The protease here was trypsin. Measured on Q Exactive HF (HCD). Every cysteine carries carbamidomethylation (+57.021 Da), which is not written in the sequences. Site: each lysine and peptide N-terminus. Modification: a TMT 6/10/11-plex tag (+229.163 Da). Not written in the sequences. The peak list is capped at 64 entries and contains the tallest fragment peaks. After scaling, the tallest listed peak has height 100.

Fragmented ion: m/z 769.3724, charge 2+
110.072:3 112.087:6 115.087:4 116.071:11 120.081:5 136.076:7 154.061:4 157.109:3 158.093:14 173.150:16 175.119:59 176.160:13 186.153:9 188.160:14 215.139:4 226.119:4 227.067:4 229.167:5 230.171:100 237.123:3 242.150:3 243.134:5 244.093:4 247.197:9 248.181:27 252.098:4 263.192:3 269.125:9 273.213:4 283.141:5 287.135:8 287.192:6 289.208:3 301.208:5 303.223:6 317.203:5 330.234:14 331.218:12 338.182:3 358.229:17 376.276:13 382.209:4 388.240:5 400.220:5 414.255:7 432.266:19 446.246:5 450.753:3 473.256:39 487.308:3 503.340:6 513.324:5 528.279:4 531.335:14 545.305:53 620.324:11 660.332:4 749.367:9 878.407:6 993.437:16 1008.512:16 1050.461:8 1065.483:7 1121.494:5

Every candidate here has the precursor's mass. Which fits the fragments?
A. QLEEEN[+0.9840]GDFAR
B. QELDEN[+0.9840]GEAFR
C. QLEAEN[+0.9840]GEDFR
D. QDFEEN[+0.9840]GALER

D (QDFEEN[+0.9840]GALER). Looking at matched b and y ions, we get 3 for A, 2 for B, 2 for C and 12 for D.

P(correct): 99%
Peak assignments: y1 (175.119); y5 (545.305); y6 (660.332); y9 (1065.483); b1 (358.229); b2 (473.256); b3 (620.324); b4 (749.367); b5 (878.407); b6 (993.437); b7 (1050.461); b8 (1121.494); y1-H2O (157.109); y1-NH3 (158.093); y2-NH3 (287.135); y3-NH3 (400.220); y5-NH3 (528.279); a1 (330.234); internal GAL (242.150); internal N[+0.9840]GA (244.093); Imm-R-NH3 (112.087); Imm-F (120.081); tag ion (230.171)